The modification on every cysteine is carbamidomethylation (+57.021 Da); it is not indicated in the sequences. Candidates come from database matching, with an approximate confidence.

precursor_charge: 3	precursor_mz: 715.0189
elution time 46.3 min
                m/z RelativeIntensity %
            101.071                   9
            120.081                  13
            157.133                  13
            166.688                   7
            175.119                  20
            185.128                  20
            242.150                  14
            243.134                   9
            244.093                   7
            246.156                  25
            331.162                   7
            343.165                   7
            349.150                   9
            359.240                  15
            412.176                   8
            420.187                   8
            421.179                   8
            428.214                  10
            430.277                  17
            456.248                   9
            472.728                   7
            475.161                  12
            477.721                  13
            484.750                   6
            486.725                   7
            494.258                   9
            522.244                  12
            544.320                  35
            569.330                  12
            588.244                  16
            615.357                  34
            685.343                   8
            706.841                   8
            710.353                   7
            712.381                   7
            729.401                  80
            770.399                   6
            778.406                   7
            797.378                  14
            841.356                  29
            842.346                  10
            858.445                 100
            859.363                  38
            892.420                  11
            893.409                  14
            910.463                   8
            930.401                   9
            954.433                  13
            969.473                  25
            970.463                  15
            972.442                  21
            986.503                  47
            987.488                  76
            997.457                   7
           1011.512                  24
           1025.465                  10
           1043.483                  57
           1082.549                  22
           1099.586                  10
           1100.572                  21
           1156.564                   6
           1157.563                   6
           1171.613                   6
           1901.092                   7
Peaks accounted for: 175.119 y1, 246.156 y2, 359.240 y3, 430.277 y4, 544.320 y5, 615.357 y6, 729.401 y7, 858.445 y8, 987.488 y9, 1100.572 y10, 1171.613 y11, 778.406 y15++, 185.128 b2, 428.214 b4, 588.244 b5, 859.363 b8, 972.442 b9, 1043.483 b10, 1156.564 b11, 712.381 y7-NH3, 969.473 y9-H2O, 970.463 y9-NH3, 1082.549 y10-H2O, 841.356 b8-H2O, 954.433 b9-H2O, 1025.465 b10-H2O, 157.133 a2, 243.134 int(IQ(deam)), 244.093 int(DQ), 456.248 int(PSSLA), 475.161 int(ADQC), 569.330 int(PSSLAI), 101.071 imm. Q, 1157.563 b11 isotope
Ranked matches:
- IADQCPSSLAIQ(deam)ENANALAR (prob. 0.99)
Modifications: deamidation on Q12
Molecular formula: C88H147N27O33S
Calculated mass: 2142.0375 Da
Precursor mass error: -1.2 ppm
Cleavages seen: 15 of 19
Protein match: Fructose-bisphosphate aldolase B (ALDOB, P05062)
Measured neutral mass: 2142.035 Da
Order not fixed by the main ion series: I1-A2, D3-Q4, P6-S8

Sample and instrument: Sample species: Homo sapiens. Proteins were proteolysed with trypsin. For these spectra the fragmentation method was HCD.